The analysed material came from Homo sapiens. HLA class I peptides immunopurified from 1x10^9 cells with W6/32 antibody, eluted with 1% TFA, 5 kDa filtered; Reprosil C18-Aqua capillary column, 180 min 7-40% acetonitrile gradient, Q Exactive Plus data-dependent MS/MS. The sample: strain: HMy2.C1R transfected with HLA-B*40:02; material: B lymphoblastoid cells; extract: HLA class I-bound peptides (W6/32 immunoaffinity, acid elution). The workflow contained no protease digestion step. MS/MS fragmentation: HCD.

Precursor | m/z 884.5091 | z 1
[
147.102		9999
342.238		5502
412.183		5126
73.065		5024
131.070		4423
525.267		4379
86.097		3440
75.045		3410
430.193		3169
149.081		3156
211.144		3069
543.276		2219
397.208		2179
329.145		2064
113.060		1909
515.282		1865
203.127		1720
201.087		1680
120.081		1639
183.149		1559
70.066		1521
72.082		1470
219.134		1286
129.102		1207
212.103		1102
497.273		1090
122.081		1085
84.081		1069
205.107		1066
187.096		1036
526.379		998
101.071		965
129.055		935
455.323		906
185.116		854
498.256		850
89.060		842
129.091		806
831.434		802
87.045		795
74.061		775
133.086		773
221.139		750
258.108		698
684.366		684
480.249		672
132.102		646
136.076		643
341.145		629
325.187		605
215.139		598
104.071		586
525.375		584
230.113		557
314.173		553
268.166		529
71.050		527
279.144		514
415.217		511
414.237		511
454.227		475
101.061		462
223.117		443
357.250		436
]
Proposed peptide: AEQTLPIL
Confidence: 0.75
Next best: AEQTILPL (prob. 0.20)
Fragment annotation (first sequence): 132.10: y1, 342.24: y3, 455.32: y4, 201.09: b2, 329.15: b3, 430.19: b4, 543.28: b5, 412.18: b4-H2O, 525.27: b5-H2O, 515.28: a5, 70.07: imm(P), 74.06: imm(T), 86.10: imm(L/I), 101.07: imm(Q)